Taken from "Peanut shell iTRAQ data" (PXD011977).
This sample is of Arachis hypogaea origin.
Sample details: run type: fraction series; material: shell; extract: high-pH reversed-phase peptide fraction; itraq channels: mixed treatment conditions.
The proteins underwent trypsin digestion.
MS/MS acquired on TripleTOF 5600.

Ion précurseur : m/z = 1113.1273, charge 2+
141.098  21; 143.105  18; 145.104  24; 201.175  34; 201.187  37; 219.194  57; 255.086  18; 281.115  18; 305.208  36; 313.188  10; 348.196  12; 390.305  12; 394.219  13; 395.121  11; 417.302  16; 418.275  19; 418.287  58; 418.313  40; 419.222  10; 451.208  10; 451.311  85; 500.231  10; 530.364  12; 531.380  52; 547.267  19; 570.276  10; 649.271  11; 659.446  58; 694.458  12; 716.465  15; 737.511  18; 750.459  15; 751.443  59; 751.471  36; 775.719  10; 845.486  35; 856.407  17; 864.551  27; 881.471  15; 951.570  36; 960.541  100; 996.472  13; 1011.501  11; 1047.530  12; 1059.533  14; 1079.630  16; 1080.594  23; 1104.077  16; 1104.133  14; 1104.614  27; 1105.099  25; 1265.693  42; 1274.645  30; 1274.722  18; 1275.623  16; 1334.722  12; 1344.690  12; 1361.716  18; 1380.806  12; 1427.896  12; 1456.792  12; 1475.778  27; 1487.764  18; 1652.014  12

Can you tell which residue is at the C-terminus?
Lysine, K.

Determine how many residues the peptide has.
15 residues long.

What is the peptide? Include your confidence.
#1 [iTRAQ8plex]-LLQGEDWQSIGGSVK[iTRAQ8plex] (99%)

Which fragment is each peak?
390.305 → a1
451.311 → y1
531.380 → b2
659.446 → b3
716.465 → b4
751.471 → y5
864.551 → y6
951.570 → y7
960.541 → b6
1079.630 → y8
1104.133 → parent-H2O++
1104.614 → parent-NH3++
1265.693 → y9
1274.645 → b8
1344.690 → b9-NH3
1361.716 → b9
1456.792 → b10-H2O

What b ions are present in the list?
b2, b3, b4, b6, b8 and b9.

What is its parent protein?
Bet v I/Major latex protein domain-containing protein (Ahy_A08g040489, A0A445C009), residues 43 to 57.

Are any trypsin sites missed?
No, none.